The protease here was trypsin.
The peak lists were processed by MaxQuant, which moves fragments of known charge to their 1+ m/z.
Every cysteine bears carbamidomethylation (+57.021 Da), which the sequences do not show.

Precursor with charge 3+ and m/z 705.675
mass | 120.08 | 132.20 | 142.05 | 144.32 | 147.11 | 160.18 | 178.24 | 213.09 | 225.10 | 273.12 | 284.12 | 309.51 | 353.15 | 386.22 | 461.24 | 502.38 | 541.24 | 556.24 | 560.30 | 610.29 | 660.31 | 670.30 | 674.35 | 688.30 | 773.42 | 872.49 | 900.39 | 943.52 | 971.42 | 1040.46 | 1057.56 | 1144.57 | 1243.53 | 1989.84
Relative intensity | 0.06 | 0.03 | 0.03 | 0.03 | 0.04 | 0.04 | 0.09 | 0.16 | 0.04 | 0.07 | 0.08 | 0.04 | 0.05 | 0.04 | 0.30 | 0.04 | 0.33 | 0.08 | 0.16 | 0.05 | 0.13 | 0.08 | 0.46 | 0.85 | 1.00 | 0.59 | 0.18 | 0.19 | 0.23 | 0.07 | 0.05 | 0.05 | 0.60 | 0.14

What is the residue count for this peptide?
21 residues long.

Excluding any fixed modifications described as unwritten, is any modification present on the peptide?
No.

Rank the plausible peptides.
* HSSTQFPDASNAVVNVGGAEK (confidence 99%)

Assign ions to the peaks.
{"y8": 773.42, "b6": 688.30, "b12": 1243.53, "y9": 872.49, "y7": 674.35, "b5": 541.24, "y5": 461.24, "b9": 971.42, "y10": 943.52, "b8": 900.39, "y6": 560.30, "PD internal": 213.09, "a6": 660.31, "PDA internal": 284.12, "b6-H2O": 670.30, "PDASNA internal": 556.24, "ASN internal": 273.12, "immonium F": 120.08, "y11": 1057.56, "y1": 147.11, "b2": 225.10}

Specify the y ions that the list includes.
y1, y5, y6, y7, y8, y9, y10 and y11.

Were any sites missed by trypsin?
Zero missed sites.

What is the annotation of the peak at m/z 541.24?
The peak at m/z 541.24 is the ion b5, which here means the first 5 residues (HSSTQ), charge 1+.